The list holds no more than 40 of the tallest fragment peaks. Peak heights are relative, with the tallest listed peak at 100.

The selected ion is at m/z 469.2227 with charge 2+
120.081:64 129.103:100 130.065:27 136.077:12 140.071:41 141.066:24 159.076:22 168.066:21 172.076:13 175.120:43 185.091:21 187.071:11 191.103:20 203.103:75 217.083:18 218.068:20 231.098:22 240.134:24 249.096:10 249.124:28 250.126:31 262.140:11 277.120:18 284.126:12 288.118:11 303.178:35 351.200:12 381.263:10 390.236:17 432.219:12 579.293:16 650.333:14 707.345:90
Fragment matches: 175.12 [y1+ +R], 303.18 [y2+ +Q], 432.22 [y3+ +E], 579.29 [y4+ +F], 650.33 [y5+ +A], 707.35 [y6+ +G], 231.10 [b2+ +TE], 288.12 [b3+ +G], 203.10 [a2+], 159.08 [int EG-CO], 187.07 [int EG], 249.12 [int FE-CO], 277.12 [int FE], 120.08 [Imm-F]
Candidate: TEGAFEQR
Posterior probability: 99%
Modified residues: none; Formula: C39H60N12O15; Calculated monoisotopic mass: 936.4301 Da; Precursor error: +0.8 ppm; Precursor neutral mass: 936.431 Da; Residues whose order the peaks leave open: T1-E2

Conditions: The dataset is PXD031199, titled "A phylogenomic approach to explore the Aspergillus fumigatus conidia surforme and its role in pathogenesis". Sample conditions: material: conidial surface peptides (trypsin shaving); medium: potato dextrose agar. Digest: trypsin. MS/MS acquired on Q Exactive HF.